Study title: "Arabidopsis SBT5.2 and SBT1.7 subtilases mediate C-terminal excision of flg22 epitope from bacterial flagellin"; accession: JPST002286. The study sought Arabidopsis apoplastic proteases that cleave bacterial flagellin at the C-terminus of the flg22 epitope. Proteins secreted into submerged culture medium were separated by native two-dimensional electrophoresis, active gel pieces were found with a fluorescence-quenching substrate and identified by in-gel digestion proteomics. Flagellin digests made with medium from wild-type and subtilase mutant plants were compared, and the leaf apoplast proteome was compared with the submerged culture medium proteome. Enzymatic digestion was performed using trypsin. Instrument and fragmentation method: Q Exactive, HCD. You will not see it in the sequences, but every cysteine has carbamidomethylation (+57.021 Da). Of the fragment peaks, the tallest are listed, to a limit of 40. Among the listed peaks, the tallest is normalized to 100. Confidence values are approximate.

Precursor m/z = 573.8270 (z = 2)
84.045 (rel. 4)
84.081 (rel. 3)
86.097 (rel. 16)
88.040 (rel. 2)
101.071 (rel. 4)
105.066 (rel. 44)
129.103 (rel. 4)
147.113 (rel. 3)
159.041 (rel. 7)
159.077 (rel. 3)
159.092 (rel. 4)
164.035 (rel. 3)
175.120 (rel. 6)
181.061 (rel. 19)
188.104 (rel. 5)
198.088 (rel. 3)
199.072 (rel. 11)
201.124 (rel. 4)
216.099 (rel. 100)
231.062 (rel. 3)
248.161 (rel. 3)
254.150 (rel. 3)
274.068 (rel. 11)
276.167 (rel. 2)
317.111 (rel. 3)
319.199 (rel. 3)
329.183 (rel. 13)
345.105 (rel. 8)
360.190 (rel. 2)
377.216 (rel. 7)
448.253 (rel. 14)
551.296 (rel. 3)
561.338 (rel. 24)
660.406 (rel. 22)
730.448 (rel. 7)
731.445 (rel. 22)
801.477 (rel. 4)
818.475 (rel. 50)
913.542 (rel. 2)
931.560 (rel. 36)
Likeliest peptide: SQLSAVLATTR, very high, 99%
Elemental formula: C48H87N15O17
Precursor error: -0.9 ppm
Measured neutral mass: 1145.639 Da
Order not fixed by the main ion series: S1-Q2
Fragment assignments:
84.045 → imm. Q-17
86.097 → imm. L/I
101.071 → imm. Q
159.077 → internal SA
175.120 → y1
188.104 → a2
198.088 → b2-18
199.072 → b2-17
201.124 → internal LS
216.099 → b2
276.167 → y2
329.183 → b3
360.190 → y3-17
377.216 → y3
448.253 → y4
561.338 → y5
660.406 → y6
731.445 → y7
818.475 → y8
913.542 → y9-18
931.560 → y9